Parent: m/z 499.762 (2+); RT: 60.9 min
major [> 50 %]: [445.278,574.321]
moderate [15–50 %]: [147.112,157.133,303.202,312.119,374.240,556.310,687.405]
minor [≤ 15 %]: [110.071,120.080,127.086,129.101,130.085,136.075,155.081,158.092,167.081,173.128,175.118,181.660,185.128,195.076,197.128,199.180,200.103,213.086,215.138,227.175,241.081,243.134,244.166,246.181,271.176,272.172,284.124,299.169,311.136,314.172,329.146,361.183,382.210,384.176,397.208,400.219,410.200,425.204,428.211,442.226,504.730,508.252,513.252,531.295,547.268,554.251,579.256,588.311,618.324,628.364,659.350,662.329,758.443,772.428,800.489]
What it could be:
1. [-17.0265]-QEALEAAGVK (confidence 99%)
Theoretical neutral mass: 997.5080 Da
Bond coverage: 8 of 9
Protein's organism: Mycobacterium tuberculosis
Residues whose order the peaks leave open: Q1-E2
Annotation:
ion	m/z
y6+	574.321
y5+	445.278
y7+	687.405
y4+	374.240
internal-AL-CO	157.133
b3+	312.119
y6-H2O+	556.310
y3+	303.202
y1+	147.112
b2+	241.081
y1-H2O+	129.101
y8+	758.443
a4+	397.208
y1-NH3+	130.085
b4+	425.204
internal-EAAG	329.146
internal-LE	243.134
a3+	284.124
internal-AL	185.128
internal-AAG	200.103
internal-EAL	314.172
internal-LE-CO	215.138
y2+	246.181
a2+	213.086
internal-AAGV	299.169
b5+	554.251

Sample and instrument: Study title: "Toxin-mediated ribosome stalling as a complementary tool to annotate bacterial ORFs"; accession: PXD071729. The material is from Mycobacterium tuberculosis H37Rv. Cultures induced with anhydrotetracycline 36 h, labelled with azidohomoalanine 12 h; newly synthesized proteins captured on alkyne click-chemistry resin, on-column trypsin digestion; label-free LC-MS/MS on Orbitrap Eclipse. Digestion of the proteins employed trypsin. Acquisition was done on Orbitrap Eclipse.